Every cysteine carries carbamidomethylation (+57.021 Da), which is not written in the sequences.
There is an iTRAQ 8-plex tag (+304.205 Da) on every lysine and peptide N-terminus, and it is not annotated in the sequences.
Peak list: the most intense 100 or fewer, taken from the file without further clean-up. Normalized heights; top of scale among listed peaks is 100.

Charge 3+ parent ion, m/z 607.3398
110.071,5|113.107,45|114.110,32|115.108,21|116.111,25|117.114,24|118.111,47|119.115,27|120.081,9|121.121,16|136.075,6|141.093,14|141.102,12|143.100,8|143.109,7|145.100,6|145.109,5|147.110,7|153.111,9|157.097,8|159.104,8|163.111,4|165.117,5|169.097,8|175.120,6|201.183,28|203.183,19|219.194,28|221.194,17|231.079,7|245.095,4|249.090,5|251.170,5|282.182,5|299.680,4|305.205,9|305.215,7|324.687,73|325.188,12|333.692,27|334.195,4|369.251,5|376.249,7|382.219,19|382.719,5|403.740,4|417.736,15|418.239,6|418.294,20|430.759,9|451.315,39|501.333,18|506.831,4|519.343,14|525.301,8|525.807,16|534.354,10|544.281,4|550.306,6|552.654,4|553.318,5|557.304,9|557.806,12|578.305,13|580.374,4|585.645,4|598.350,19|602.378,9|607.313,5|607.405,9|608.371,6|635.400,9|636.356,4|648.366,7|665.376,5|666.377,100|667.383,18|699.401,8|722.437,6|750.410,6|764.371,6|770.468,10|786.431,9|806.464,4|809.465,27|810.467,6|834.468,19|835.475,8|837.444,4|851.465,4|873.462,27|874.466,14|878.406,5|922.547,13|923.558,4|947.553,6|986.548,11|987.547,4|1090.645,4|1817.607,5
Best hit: ITM(ox)PALSSTM(ox)K
How sure: 99%
Mods: oxidation on M3 and oxidation on M10 | Chemical formula: C64[13C]14H138N18[15N]2O24S2 | Calculated monoisotopic mass: 1819.0045 Da | Mass error: -3.8 ppm | Order not fixed by the main ion series: P4-A5
Peaks accounted for: b3 666.377 | reporter ion 118.111 | reporter ion 113.107 | y1 451.315 | reporter ion 114.110 | y5 873.462 | y5-CH4SO 809.465 | reporter ion 119.115 | reporter ion 116.111 | reporter ion 117.114 | reporter ion 115.108 | b1 418.294 | b5 834.468 | y2 598.350 | b3 isotope 667.383 | b2-H2O 501.333 | reporter ion 121.121 | y5 isotope 874.466 | b2 519.343 | y6-CH4SO 922.547 | y6 986.548 | b5-CH4SO 770.468 | y2-CH4SO 534.354 | y4 786.431 | y3-CH4SO 635.400 | b3-CH4SO 602.378 | y3 699.401 | b5 isotope 835.475 | b3-H2O 648.366 | tag ion 305.215 | y5-CH4SO isotope 810.467 | y4-CH4SO 722.437 | b6 947.553 | internal-PAL 282.182 | y6 isotope 987.547 | y2 2+ 299.680 | y6-CH4SO isotope 923.558 | a5 806.464 | y8-CH4SO 1090.645

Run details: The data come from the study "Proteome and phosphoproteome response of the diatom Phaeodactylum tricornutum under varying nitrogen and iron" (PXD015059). Source organism: Phaeodactylum tricornutum. The sample: material: cells; fraction: fraction 2. Spectra were acquired on LTQ Orbitrap Velos.